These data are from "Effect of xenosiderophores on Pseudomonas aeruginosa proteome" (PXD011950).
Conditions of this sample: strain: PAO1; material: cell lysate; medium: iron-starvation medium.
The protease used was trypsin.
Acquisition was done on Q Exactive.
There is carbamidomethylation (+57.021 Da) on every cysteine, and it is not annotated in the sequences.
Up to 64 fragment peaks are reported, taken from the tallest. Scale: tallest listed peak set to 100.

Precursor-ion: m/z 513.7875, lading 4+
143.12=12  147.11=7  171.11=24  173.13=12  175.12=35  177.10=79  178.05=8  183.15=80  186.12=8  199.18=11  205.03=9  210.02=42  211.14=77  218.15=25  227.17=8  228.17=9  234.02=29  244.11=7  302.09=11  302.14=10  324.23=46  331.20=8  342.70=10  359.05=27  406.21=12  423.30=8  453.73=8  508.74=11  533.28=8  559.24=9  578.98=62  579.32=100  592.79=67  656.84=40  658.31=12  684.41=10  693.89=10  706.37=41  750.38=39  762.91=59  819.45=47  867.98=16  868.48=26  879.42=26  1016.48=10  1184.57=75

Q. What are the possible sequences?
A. LGFPLIVKPAHEGSSIGMAK [99%]

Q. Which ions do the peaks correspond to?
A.
143.12  a2+
147.11  y1+
171.11  b2+
183.15  PL-CO internal
199.18  LI-CO internal
211.14  PL internal
218.15  y2+
227.17  LI internal
228.17  VK internal
324.23  PLI internal
406.21  y4+
423.30  PLIV internal
508.74  y10++
578.98  y17+++
579.32  y17+++ iso1
592.79  y12++
656.84  y13++
706.37  y14++
750.38  y8+
762.91  y15++
819.45  y16++
867.98  y17++
868.48  y17++ iso1
879.42  y9+
1016.48  y10+
1184.57  y12+

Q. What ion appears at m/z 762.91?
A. m/z 762.91 = y15++; the last 15 residues (IVKPAHEGSSIGMAK), charge 2+.